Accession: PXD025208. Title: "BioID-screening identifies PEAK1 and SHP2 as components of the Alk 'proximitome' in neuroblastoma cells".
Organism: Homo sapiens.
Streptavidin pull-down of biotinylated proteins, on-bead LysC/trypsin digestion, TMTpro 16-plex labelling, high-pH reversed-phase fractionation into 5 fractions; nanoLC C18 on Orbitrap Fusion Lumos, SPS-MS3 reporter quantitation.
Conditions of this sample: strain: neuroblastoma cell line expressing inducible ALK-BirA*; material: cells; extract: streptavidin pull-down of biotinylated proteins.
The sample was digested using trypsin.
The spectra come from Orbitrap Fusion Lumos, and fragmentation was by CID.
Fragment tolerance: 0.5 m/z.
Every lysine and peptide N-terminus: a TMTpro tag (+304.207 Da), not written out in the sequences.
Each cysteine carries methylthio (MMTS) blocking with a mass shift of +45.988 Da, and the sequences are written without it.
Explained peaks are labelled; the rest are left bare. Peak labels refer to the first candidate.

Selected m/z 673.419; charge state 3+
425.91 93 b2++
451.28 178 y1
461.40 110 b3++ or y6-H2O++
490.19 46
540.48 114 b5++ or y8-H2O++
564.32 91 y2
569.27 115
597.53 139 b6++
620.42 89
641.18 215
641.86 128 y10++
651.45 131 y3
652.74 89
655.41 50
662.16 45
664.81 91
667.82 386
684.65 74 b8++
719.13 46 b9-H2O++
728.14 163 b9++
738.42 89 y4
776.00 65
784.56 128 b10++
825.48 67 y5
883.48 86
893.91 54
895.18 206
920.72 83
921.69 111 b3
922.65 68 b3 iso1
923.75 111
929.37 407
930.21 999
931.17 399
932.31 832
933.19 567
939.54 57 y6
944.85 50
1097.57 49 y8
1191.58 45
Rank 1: KLAGTNSSSLK, secure, 99%
Modifications: only the fixed ones | Matched intensity: 27% | Cleavages seen: 9 of 10 | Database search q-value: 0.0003 | Organism: Homo sapiens | Measured neutral mass: 2017.235 Da | Stretches of unproven order: G4-T5